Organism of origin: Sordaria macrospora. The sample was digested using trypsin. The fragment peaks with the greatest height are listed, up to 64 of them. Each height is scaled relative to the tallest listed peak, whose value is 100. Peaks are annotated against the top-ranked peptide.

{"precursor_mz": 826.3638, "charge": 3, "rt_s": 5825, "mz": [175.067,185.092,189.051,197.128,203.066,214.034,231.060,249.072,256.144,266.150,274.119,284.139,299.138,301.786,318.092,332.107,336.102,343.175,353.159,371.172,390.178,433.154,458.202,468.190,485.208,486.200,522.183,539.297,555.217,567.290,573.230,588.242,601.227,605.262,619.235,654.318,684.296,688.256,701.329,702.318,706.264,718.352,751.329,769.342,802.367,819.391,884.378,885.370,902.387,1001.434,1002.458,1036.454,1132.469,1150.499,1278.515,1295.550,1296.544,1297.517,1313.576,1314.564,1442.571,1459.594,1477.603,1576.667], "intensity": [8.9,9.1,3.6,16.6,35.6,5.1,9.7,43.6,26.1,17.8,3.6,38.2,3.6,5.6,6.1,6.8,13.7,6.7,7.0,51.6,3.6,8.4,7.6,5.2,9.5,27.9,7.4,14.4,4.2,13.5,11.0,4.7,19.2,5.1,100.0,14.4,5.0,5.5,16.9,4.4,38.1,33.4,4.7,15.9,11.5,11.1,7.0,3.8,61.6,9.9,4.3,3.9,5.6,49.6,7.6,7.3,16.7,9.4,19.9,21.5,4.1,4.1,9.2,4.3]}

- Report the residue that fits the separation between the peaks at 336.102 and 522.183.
  Gap of 186.081 observed, consistent with residue mass 186.079 for tryptophan (W).

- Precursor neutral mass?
  Neutral mass: 2476.070 Da; formula: (m/z − 1.00728) × 3.

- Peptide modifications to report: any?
  None to report.

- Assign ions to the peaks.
  * 249.07 = y2 +DD
* 336.10 = y3 +S
* 522.18 = y4 +W
* 619.24 = y5 +P
* 706.26 = y6 +S
* 902.39 = y8 +PV
* 390.18 = b4
* 605.26 = b6 +TN
* 718.35 = b7 +I
* 819.39 = b8 +T
* 1150.50 = b11 +SED
* 1313.58 = b12 +Y
* 231.06 = y2-H2O
* 318.09 = y3-H2O
* 601.23 = y5-H2O
* 688.26 = y6-H2O
* 884.38 = y8-H2O
* 588.24 = b6-NH3
* 701.33 = b7-NH3
* 802.37 = b8-NH3
* 1295.55 = b12-H2O
* 1296.54 = b12-NH3
* 1459.59 = b13-NH3
* 185.09 = int SP
* 197.13 = int VP
* 203.07 = int SD
* 256.14 = int PW-CO
* 274.12 = int WS
* 284.14 = int PW
* 332.11 = int SED
* 353.16 = int SPW-H2O
* 371.17 = int SPW
* 433.15 = int TSED
* 458.20 = int SPWS
* 486.20 = int PWSD
* 567.29 = int PVSPW

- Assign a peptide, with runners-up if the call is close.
  NAGFTNITSEDYYVPVSPWSDD (near certain, 99%)

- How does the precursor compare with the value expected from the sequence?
  By calculation the m/z is 826.3642, which means an error of -0.4 ppm.